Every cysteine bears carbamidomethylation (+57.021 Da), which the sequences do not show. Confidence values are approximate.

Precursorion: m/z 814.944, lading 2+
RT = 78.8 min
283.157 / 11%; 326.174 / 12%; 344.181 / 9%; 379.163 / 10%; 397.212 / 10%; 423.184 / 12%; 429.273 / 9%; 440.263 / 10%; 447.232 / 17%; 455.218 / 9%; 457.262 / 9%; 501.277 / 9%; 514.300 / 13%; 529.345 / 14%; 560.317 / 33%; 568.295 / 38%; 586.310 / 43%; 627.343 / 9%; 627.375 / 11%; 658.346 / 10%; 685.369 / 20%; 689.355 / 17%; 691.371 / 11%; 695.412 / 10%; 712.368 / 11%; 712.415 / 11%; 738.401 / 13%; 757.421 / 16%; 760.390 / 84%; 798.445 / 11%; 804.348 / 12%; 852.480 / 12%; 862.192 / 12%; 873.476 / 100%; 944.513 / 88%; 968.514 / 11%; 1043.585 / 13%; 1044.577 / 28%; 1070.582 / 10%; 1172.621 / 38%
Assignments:
  447.232 y5
  560.317 y6 +L
  689.355 y7 +E
  760.390 y8 +A
  873.476 y9 +L
  944.513 y10 +A
  1043.585 y11 +V
  1172.621 y12 +E
  344.181 b3 +ETL
  457.262 b4 +L
  586.310 b5 +E
  685.369 b6 +V
  326.174 b3-H2O
  568.295 b5-H2O
  738.401 b7-H2O
Assignment: ETLLEVALAELSAGGR (very strong)
PTMs: none; Formula: C70H121N19O25; Matched intensity: 65%; Cleavages seen: 9 of 15; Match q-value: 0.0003; Protein: Cilia- and flagella-associated protein 61 (CFAP61, A8IF44); Stretches of unproven order: E1-L3, S12-R16

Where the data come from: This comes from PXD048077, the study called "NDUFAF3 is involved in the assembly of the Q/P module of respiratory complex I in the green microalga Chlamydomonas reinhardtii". The biological source of the sample is Chlamydomonas reinhardtii. Sample conditions: material: purified mitochondria; extract: immunoprecipitation eluate. Protein cleavage by trypsin. Acquisition instrument: Q Exactive.